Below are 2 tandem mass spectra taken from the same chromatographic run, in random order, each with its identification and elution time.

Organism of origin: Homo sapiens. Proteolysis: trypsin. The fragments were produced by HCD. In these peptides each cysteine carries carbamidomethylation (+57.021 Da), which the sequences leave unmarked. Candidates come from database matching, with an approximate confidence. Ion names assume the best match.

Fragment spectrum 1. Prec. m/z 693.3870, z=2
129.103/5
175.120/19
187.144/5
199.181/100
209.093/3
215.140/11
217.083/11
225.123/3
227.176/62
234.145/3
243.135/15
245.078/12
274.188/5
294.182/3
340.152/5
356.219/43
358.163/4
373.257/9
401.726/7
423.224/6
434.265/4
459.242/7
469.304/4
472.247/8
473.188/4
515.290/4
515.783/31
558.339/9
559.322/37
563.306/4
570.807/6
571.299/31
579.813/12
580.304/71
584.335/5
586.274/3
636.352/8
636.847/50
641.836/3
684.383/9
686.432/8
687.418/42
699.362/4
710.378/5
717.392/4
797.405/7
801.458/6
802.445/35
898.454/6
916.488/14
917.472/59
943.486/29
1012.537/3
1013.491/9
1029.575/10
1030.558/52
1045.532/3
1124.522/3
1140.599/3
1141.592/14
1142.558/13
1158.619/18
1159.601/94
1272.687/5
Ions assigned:
y1: 175.12
y2: 274.19
y3: 373.26
y5: 559.32
y6: 687.42
y7: 802.45
y7(2+): 401.73
y8: 917.47
y8(2+): 459.24
y9: 1030.56
y9(2+): 515.78
y10: 1159.60
y10(2+): 580.30
y11: 1272.69
y11(2+): 636.85
b2: 227.18
b3: 356.22
b4: 469.30
b5: 584.34
b6: 699.36
y10-H2O: 1141.59
y10-H2O(2+): 571.30
a2: 199.18
prec-H2O(2+): 684.38
int. IE-CO: 215.14
int. IE-H2O: 225.12
int. IE: 243.14
int. ELD-H2O: 340.15
int. ELD: 358.16
int. ELDD: 473.19
Best match: IIELDDKGQ[+0.9840]VVR
Probability: 0.99
Recorded at 30.9 min

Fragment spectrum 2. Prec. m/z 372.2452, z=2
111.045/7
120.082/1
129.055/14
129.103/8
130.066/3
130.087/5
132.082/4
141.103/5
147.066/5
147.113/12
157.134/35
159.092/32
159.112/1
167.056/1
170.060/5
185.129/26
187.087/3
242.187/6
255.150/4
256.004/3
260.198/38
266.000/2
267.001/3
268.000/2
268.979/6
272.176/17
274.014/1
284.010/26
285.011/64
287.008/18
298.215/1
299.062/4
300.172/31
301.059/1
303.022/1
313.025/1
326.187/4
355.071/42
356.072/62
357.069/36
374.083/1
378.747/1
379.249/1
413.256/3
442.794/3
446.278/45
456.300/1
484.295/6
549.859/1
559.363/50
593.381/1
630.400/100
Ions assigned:
y1: 147.11
y2: 260.20
y3: 446.28
y4: 559.36
y5: 630.40
b2: 185.13
b3: 298.22
b4: 484.30
y1-H2O: 129.10
y1-NH3: 130.09
y2-H2O: 242.19
a2: 157.13
a4: 456.30
int. IW-CO: 272.18
int. IW: 300.17
int. IWL: 413.26
imm(W): 159.09
Best match: IAIWLK
Probability: 0.98
Recorded at 37.0 min